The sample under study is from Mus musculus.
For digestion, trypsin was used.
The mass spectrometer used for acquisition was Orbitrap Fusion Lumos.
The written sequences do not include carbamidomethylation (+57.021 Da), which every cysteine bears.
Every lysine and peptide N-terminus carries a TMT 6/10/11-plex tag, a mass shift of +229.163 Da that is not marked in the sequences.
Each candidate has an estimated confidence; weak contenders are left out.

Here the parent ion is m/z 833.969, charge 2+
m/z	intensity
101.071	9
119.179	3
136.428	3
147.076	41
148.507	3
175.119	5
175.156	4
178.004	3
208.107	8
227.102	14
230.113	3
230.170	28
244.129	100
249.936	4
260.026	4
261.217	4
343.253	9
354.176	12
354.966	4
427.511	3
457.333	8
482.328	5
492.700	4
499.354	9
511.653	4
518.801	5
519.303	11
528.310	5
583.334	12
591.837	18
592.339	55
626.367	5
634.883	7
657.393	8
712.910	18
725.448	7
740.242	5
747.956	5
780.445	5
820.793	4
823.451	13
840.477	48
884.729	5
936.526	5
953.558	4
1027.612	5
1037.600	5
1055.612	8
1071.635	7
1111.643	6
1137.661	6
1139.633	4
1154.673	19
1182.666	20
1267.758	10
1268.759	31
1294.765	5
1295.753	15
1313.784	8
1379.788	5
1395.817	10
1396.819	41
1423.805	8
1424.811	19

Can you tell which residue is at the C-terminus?
Q (glutamine).

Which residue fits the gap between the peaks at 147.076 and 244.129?
The gap comes to 97.053. The residue that fits is proline (P), residue mass 97.053.

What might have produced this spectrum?
LRPEDITQIQPQ, probability 99%

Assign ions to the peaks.
101.07 imm. Q
147.08 y1+
227.10 y2-NH3+
230.11 internal-TQ
230.17 tag ion
244.13 y2+
343.25 b1+
354.18 y3-H2O+
482.33 b2-NH3+
499.35 b2+
518.80 b7-H2O++
591.84 b8++
725.45 b4+
823.45 b5-NH3+
840.48 b5+
936.53 b6-NH3+
953.56 b6+
1154.67 a8+
1182.67 b8+
1267.76 a9+
1295.75 b9+
1395.82 a10+
1423.81 b10+

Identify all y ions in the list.
y1 and y2.

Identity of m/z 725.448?
The ion observed at m/z 725.448 is b4+. It represents the first 4 residues (LRPE), charge 1+.

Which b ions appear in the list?
b1, b2, b4, b5, b6, b8, b9 and b10.